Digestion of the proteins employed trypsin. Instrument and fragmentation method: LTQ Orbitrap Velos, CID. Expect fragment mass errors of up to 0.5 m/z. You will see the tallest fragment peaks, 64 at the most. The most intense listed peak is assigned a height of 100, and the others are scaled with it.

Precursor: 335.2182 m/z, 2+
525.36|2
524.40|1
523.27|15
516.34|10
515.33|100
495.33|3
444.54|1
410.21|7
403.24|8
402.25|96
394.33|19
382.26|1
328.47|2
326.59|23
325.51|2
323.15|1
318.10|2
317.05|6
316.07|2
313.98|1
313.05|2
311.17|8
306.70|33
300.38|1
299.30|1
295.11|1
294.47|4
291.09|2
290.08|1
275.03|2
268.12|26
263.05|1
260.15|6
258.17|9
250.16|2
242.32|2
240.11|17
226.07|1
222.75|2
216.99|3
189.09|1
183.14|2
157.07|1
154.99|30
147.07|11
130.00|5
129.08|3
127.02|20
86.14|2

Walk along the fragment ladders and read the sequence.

The precursor, m/z 335.2182 with charge state 2+, has neutral mass 668.422 Da.

y series, reading in from the C-terminus, initial value water plus a proton (19.018):
y1 147.07: +128.05 = K/Q
y2 260.15: +113.08 = L/I
y4 402.25: +142.10 = tentatively A + A
y5 515.33: +113.08 = L/I
What remains between the final y ion and the whole peptide (MH+)? 154.10 = tentatively G + P, order unknown

b fragments, read from the N-terminus, starting with one proton (1.007):
b2 154.99: +153.98 = tentatively G + P, order unknown
b3 268.12: +113.13 = L/I
b5 410.21: +142.09 = tentatively A + A
b6 523.27: +113.06 = L/I
Gap from the last b ion to MH+ - H2O: 128.15 = K/Q

Reading, N- to C-terminus: [153.98 Da]L[142.09 Da]L(K/Q) (unresolved stretches are given as masses). L = Leu or Ile.

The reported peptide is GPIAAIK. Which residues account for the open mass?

Gap 153.98 -> GP (154.074)
Gap 142.09 -> AA (142.074)
Calculated mass 668.422 Da; observed 668.422 Da.

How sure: 0.99
Peak annotations: 147.07 [y1], 260.15 [y2], 402.25 [y4], 515.33 [y5], 258.17 [y5(2+)], 306.70 [y6(2+)], 154.99 [b2], 268.12 [b3], 410.21 [b5], 523.27 [b6], 129.08 [y1-18], 130.00 [y1-17], 127.02 [a2], 240.11 [a3], 311.17 [a4], 495.33 [a6], 403.24 [y4 13C], 516.34 [y5 13C], 524.40 [b6 13C]